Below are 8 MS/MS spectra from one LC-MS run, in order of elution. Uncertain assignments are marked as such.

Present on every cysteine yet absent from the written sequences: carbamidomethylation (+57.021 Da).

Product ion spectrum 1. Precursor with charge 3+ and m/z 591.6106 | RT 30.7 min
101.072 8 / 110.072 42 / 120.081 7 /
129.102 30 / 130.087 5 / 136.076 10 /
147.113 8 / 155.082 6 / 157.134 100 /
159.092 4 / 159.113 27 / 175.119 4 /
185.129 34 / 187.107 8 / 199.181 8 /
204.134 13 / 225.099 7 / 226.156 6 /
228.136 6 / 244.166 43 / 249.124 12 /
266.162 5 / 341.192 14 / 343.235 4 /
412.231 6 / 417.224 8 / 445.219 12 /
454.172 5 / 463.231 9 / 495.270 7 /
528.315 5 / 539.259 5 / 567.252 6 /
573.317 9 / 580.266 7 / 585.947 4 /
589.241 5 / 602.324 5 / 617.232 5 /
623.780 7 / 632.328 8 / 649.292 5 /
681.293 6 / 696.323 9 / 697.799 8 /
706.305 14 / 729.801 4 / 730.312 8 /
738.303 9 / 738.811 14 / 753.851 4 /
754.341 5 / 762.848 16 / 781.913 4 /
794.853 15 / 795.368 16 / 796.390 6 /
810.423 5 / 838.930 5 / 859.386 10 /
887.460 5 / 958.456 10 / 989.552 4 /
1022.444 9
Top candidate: ALLNN(deam)SHYYHM(ox)AHGK - moderate, 80%; or ALLN(deam)NSHYYHM(ox)AHGK - very low, 20%
The peaks do not settle the modification site.
Ions assigned (top candidate): 157.134 a2+; 110.072 imm. H; 185.129 b2+; 129.102 y1-H2O+; 762.848 y13-CH4SO++; 794.853 y13++; 341.192 y3+; 204.134 y2+; 136.076 imm. Y; 958.456 y8-CH4SO+; 859.386 y7+; 696.323 y6+; 1022.444 y8+; 738.303 y12++; 187.107 y2-NH3+; 147.113 y1+; 632.328 y6-CH4SO+; 623.780 y10++; 225.099 internal SH; 580.266 y9++; 495.270 y5-CH4SO+; 412.231 y4+; 228.136 internal LN; 681.293 b11++; 130.087 y1-NH3+; 539.259 b9++; 729.801 y12-NH3++

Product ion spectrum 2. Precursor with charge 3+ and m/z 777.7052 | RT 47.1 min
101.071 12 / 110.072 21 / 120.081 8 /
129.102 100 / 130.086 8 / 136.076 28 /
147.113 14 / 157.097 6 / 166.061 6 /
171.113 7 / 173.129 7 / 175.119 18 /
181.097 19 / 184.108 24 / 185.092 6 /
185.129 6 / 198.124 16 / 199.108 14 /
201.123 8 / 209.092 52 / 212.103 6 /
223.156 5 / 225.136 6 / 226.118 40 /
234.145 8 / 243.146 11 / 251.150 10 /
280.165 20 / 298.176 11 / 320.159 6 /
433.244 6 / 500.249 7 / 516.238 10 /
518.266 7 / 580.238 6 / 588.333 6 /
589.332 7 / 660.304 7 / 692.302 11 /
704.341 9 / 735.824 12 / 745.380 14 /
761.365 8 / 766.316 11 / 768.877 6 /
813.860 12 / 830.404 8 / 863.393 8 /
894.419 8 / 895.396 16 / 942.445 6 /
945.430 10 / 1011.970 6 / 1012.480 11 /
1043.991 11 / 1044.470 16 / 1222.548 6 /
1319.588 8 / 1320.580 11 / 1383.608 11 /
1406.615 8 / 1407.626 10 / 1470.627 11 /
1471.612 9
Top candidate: NKPTVYGVSPNYDKWEM(ox)ER picked at isotope +2 - very high, 98%
Matched intensity: 34%; Order not shown by the fragments: N1-K2, P3-V5, G7-V8, P10-D13, E16-E18
Ions assigned: 226.118 b2-NH3+; 136.076 imm. Y; 280.165 internal PTV-H2O; 175.119 y1+; 895.396 y14++; 813.860 y13++; 735.824 y11++; 298.176 internal PTV; 692.302 y10++; 243.146 b2+; 766.316 y5+; 1383.608 y10+; 1470.627 y11+; 1043.991 y17++; 516.238 y4-CH4SO+; 894.419 y6+; 863.393 y14-CH4SO++; 660.304 y10-CH4SO++; 225.136 b2-H2O+; 320.159 internal VYG; 1222.548 y9-CH4SO+; 580.238 y4+

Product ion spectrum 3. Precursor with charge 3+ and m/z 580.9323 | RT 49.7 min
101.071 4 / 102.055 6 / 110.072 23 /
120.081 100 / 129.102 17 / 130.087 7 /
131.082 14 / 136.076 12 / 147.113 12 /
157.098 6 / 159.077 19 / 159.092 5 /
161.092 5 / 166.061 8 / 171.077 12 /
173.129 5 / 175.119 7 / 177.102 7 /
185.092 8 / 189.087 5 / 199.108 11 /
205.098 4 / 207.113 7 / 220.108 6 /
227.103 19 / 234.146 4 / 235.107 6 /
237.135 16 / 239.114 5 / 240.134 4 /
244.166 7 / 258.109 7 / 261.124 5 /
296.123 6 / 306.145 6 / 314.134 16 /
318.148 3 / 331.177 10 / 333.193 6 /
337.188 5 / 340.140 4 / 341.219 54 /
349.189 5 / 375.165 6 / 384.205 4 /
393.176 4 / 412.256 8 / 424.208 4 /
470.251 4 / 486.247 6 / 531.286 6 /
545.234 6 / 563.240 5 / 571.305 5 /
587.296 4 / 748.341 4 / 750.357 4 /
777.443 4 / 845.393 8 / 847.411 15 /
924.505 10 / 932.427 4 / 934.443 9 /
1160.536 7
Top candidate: TGFSTSPESPYTHW(ox)K - moderate, 75%
Ions assigned: 120.081 imm. F; 110.072 imm. H; 227.103 internal PE; 159.077 b2+; 129.102 y1-H2O+; 314.134 internal SPE; 847.411 y6+; 131.082 a2+; 147.113 y1+; 136.076 imm. Y; 171.077 internal ST-H2O; 199.108 internal PE-CO; 331.177 y2-H2O+; 934.443 y7+; 185.092 internal SP; 207.113 internal FS-CO; 130.087 y1-NH3+; 177.102 internal GF-CO; 1160.536 y9+; 306.145 b3+; 157.098 internal SP-CO; 296.123 internal SPE-H2O; 102.055 imm. E; 486.247 y3+; 235.107 internal FS; 375.165 b4-H2O+; 239.114 internal TH; 159.092 imm. W; 189.087 internal ST; 349.189 y2+; 161.092 internal ST-CO; 261.124 internal PY; 587.296 y4+; 205.098 internal GF; 424.208 y6++; 393.176 b4+; 750.357 y5+; 340.140 internal HW(ox)

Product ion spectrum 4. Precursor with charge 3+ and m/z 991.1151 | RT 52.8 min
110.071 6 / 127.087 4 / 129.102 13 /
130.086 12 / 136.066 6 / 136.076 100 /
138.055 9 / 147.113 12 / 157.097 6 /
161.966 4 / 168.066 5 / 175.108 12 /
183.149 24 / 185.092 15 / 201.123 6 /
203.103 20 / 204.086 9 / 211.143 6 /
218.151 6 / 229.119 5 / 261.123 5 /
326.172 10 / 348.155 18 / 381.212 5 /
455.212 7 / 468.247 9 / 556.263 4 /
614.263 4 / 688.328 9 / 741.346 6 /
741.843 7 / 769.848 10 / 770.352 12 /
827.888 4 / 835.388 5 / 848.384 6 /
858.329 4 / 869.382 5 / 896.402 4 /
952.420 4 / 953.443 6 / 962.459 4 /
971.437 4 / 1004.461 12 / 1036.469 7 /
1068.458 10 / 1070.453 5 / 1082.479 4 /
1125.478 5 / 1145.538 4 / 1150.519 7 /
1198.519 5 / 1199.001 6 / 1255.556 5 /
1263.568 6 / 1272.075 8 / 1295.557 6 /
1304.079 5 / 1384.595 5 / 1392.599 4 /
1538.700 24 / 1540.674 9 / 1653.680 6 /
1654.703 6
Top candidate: TTYPIDETM(ox)IHN(deam)GPPHNSNFGYSYAK - high, 85%; or TTYPIDETM(ox)IHNGPPHNSNFGYSYAK picked at isotope +1 - very low, 5%
The 1 Da shift has two readings: isotope or deamidation.
Precursor error: +3.5 ppm; Matched intensity: 70%; Order not shown by the fragments: Y3-I5, D6-M9, I10-N12, P14-H16, S18-N19, G21-Y22
Ions assigned (top candidate): 136.076 imm. Y; 1538.700 y14+; 183.149 internal PI-CO; 203.103 b2+; 348.155 b3-H2O+; 185.092 b2-H2O+; 129.102 y1-H2O+; 130.086 y1-NH3+; 175.108 a2+; 770.352 y14++ M+1; 147.113 y1+; 1004.461 b9-CH4SO+; 1068.458 b9+; 769.848 y14++; 326.172 internal PID; 688.328 y6+; 468.247 y4+; 741.843 y13++ M+1; 1036.469 y9+; 1150.519 y10+; 455.212 internal PIDE; 211.143 internal PI; 110.071 imm. H; 741.346 y13++; 201.123 y2-NH3+; 218.151 y2+; 229.119 internal ID; 1198.519 y21++; 381.212 y3+; 261.123 internal YP; 835.388 y7+; 556.263 internal PIDET

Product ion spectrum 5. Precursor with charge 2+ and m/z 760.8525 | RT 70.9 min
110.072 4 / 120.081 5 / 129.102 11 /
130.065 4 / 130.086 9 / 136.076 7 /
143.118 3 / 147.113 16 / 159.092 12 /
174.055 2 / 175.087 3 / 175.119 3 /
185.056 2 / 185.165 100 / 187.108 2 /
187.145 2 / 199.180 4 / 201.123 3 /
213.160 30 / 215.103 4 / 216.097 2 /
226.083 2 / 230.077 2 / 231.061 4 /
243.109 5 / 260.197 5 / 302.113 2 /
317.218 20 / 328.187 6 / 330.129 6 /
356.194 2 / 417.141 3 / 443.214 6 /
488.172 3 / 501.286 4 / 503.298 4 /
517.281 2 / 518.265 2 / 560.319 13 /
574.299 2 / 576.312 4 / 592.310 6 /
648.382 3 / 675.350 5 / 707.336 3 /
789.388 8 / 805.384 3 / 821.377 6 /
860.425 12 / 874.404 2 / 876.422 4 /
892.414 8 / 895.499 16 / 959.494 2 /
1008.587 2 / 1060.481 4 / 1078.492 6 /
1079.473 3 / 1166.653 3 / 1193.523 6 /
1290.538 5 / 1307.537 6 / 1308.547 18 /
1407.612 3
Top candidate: IVDDW(diox)ANDGWGLK - low, 40%; or IVDDWANDGW(diox)GLK - very low, 30%
The peaks do not settle the modification site.
Ions assigned (top candidate): 185.165 a2+; 213.160 b2+; 317.218 y3+; 1308.547 y11+; 147.113 y1+; 560.319 y5+; 860.425 y8+; 159.092 imm. W; 129.102 y1-H2O+; 130.086 y1-NH3+; 789.388 y7+; 330.129 internal VDD; 1078.492 y9+; 443.214 b4+; 1193.523 y10+; 328.187 b3+; 1290.538 y11-H2O+; 675.350 y6+; 260.197 y2+; 1060.481 y9-H2O+; 215.103 internal VD; 231.061 internal DD; 503.298 y4+; 1407.612 y12+; 187.108 internal VD-CO; 230.077 internal ND

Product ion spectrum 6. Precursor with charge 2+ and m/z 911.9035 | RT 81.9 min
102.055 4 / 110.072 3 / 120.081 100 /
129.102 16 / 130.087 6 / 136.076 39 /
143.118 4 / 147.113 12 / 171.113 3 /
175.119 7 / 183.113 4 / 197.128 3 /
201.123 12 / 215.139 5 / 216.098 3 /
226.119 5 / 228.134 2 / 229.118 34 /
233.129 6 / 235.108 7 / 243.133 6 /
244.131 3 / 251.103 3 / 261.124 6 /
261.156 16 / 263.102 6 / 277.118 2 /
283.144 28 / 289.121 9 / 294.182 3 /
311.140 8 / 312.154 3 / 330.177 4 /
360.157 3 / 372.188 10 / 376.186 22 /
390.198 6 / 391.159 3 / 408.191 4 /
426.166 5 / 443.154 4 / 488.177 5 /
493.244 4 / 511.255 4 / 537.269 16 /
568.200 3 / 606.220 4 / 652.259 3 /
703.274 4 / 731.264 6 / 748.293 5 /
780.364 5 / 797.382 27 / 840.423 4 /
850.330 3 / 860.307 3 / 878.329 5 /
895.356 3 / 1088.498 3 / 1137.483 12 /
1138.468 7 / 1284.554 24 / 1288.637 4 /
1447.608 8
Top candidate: IDFYFD(-h2o)ENPYFENK - moderate, 75%; or IDFYFDE(-h2o)NPYFENK - very low, 15%
The peaks do not settle the modification site.
Ions assigned (top candidate): 120.081 imm. F; 136.076 imm. Y; 229.118 b2+; 283.144 internal FY-CO; 797.382 y6+; 1284.554 y10+; 376.186 b3+; 537.269 y4+; 129.102 y1-H2O+; 261.156 y2+; 201.123 a2+; 147.113 y1+; 1137.483 y9+; 372.188 y3-H2O+; 1447.608 y11+; 311.140 internal FY; 235.108 internal DF-CO; 390.198 y3+; 261.124 internal PY; 233.129 internal PY-CO; 263.102 internal DF; 130.087 y1-NH3+; 488.177 internal FD(-h2o)EN; 426.166 internal DFY; 408.191 internal PYF; 102.055 imm. E; 244.131 y2-NH3+; 391.159 internal FEN; 277.118 internal FE

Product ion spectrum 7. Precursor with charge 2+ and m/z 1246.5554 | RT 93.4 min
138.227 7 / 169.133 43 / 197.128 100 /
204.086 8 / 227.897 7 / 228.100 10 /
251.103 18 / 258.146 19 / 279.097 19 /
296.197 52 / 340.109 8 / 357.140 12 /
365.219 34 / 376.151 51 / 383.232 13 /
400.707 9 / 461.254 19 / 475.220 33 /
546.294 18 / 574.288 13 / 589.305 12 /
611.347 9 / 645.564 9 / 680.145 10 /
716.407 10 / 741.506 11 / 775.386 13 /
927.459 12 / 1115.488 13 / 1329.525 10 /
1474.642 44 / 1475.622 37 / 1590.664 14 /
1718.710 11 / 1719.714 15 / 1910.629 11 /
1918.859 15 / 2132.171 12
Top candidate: DYPVVSIEDPFDQD(-h2o)DWGAWQK - low, 40%; or DYPVVSIEDPFDQDD(-h2o)WGAWQK - low, 40%; or DYPVVSIEDPFD(-h2o)QDDWGAWQK - very low, 5%
The peaks do not settle the modification site.
Ions assigned (top candidate): 296.197 internal PVV; 376.151 b3+; 1474.642 y12+; 475.220 b4+; 461.254 y3+; 279.097 b2+; 258.146 y2-NH3+; 251.103 a2+; 546.294 a5+; 1719.714 y14+ M+1; 1918.859 y16+; 574.288 b5+; 383.232 internal PVVS; 1115.488 y9+; 775.386 y6+; 589.305 y5+; 1718.710 y14+

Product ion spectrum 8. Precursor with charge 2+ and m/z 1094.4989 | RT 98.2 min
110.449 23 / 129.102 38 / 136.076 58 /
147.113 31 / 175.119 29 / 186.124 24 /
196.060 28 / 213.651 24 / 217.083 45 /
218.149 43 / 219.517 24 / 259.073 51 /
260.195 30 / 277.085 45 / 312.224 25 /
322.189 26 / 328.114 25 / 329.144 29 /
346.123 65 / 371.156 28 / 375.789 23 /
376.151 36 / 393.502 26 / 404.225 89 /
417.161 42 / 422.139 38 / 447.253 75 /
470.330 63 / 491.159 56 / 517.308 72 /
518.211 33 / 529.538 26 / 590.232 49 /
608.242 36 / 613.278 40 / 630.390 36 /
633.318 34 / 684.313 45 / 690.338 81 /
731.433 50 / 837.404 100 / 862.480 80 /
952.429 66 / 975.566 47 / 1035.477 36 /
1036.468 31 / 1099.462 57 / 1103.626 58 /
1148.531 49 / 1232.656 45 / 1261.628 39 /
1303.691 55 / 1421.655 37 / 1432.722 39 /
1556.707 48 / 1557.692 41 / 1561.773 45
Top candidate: TASEELACLLM(ox)DFGADTQAK picked at isotope +1 - very high, 99%
Matched intensity: 37%; Order not shown by the fragments: T1-E5, A7-L10, A15-D16, T17-Q18
Ions assigned: 837.404 y8+; 690.338 y7+; 447.253 y4+; 952.429 y9+; 346.123 internal SEE; 1099.462 y10+; 1556.707 y14+; 684.313 b7-H2O+; 218.149 y2+; 417.161 internal ASEE; 613.278 b6-H2O+; 1261.628 y12-CH4SO+; 129.102 y1-H2O+; 376.151 internal LM(ox)D; 633.318 y6+; 518.211 b5+; 147.113 y1+; 371.156 b4-H2O+; 328.114 internal SEE-H2O

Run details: Species of origin: Homo sapiens. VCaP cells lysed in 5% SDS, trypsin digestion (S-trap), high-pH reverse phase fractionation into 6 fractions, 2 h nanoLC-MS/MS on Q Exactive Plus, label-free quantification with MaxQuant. Recorded for this sample: strain: VCaP; material: prostate cancer cell line. Protein digestion was performed with trypsin. Acquired on Q Exactive Plus with HCD.